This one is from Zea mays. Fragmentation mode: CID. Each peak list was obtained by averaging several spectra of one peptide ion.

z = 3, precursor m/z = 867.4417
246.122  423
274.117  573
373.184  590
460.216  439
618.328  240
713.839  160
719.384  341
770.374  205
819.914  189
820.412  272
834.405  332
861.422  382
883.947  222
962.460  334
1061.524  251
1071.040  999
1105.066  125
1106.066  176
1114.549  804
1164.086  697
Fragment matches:
618.33,y5
719.38,y6
834.41,y7
962.46,y8
1061.52,y9
1071.04,y19^2+
1114.55,y20^2+
1164.09,y21^2+
274.12,b2
373.18,b3
460.22,b4
713.84,b13^2+
770.37,b14^2+
819.91,b15^2+
883.95,b16^2+
1105.07,b20^2+
246.12,a2
861.42,parent-H2O^3+
820.41,b15^2+ iso1
Top hit: C(+57.02)IVSPQSNRPVMGIVQDTLLGC(+57.02)R (high)
PTMs: carbamidomethylation on C1 and carbamidomethylation on C22; Formula: C108H186N34O34S3; Calculated monoisotopic mass: 2599.3033 Da; Share of listed intensity explained: 98%; Backbone bonds with an ion: 10 of 22; Residues whose order the peaks leave open: C1-I2, P5-G13, G21-R23